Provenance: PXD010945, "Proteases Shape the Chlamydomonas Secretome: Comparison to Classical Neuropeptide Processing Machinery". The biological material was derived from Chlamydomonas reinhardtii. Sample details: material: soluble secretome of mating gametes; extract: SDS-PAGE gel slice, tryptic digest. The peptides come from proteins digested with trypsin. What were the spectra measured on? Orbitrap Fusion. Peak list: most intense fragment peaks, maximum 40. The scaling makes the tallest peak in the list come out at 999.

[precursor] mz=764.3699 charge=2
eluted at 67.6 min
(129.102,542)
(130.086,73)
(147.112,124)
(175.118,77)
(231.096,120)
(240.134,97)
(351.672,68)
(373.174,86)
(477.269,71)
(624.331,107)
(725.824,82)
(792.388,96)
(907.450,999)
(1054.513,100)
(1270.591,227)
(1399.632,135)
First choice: KEDTFPGEFTTGAK
Confidence: 99%
Modifications: none
Chemical formula: C68H102N16O24
Monoisotopic mass: 1526.7253 Da
Intensity explained: 88%
Backbone bonds with an ion: 8 of 13
Protein: Serpin domain-containing protein (CHLRE_16g679550v5, A0A2K3CV60)
Position in protein: 194-207
Species: Chlamydomonas reinhardtii
Order not fixed by the main ion series: P6-E8, T10-A13
Peaks accounted for: y1-H2O 129.10, y1-NH3 130.09, y1 147.11, b2-H2O 240.13, b3 373.17, y5 477.27, y6 624.33, y8-H2O 792.39, y9 907.45, y10 1054.51, y12 1270.59, y13 1399.63